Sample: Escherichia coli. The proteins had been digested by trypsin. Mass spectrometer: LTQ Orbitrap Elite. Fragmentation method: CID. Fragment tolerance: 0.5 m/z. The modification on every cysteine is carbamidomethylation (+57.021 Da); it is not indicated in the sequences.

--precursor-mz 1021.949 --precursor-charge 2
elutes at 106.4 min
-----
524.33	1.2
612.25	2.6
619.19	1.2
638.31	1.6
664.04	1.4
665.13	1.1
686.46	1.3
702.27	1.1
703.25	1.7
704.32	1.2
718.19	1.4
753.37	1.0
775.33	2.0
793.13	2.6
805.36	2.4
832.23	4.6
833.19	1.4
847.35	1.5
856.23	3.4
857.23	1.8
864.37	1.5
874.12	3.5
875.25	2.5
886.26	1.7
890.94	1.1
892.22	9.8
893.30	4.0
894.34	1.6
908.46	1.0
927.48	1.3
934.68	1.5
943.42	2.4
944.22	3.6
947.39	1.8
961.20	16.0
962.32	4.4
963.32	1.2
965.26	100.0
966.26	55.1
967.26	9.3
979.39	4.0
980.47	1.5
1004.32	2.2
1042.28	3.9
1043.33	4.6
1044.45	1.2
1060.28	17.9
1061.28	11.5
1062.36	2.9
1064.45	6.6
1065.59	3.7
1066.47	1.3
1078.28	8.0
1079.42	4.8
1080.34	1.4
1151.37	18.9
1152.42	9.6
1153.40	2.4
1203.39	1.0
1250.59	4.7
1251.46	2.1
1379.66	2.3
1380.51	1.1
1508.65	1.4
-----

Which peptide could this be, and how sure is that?
SSSCIEEVSVPDDNWYR [secure]

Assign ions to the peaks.
965.26 [y7], 1064.45 [y8], 1151.37 [y9], 1250.59 [y10], 1379.66 [y11], 793.13 [b7], 892.22 [b8], 979.39 [b9], 1078.28 [b10], 874.12 [b8-H2O], 961.20 [b9-H2O], 1060.28 [b10-H2O], 875.25 [b8-H2O iso1], 893.30 [b8 iso1], 962.32 [b9-H2O iso1], 966.26 [y7 iso1], 980.47 [b9 iso1], 1061.28 [b10-H2O iso1], 1065.59 [y8 iso1], 1079.42 [b10 iso1], 1152.42 [y9 iso1], 1251.46 [y10 iso1], 1380.51 [y11 iso1]

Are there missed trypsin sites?
None.

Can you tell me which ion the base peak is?
m/z 965.26 is identified as y7, representing the last 7 residues (PDDNWYR), charge 1+.

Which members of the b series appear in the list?
b7, b8, b9 and b10.

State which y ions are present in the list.
y7, y8, y9, y10 and y11.